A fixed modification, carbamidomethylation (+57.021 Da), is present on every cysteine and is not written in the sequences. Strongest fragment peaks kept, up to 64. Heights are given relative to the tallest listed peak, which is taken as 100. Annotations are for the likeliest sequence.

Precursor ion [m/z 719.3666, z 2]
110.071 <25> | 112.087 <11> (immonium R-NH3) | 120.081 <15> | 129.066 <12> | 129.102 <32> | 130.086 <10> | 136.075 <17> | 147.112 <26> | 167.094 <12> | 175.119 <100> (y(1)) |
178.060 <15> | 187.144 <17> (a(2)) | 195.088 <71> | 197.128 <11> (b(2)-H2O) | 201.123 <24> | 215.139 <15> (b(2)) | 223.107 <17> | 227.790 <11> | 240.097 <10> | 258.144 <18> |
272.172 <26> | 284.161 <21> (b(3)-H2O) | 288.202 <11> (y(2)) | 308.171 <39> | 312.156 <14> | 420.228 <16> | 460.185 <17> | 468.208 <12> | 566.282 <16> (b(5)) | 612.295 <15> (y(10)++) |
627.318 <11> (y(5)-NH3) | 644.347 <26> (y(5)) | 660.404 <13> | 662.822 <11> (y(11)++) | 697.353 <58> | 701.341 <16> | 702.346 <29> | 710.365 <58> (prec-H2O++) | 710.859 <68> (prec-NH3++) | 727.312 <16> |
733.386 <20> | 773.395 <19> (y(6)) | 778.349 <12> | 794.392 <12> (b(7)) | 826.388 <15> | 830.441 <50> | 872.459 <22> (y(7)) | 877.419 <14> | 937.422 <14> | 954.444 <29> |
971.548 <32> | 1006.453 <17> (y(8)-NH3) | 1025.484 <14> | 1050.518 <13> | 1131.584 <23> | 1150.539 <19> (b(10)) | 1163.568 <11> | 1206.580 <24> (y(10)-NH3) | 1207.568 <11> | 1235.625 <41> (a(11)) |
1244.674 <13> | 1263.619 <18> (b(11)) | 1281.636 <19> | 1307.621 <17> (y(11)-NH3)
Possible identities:
- ITSLEVENQNLR and a sodium ion in place of a proton (+21.982 Da), position not fixed by the fragments (probable)
Protein: Elongation factor 1-delta (Eef1d, P57776)
Position in protein: 84-95
Protein's organism: Mus musculus
Precursor neutral mass: 1436.719 Da

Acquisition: The sample was sourced from Mus musculus. For digestion, trypsin was used. The measurements used Orbitrap Exploris 480 as the mass spectrometer and HCD for fragmentation.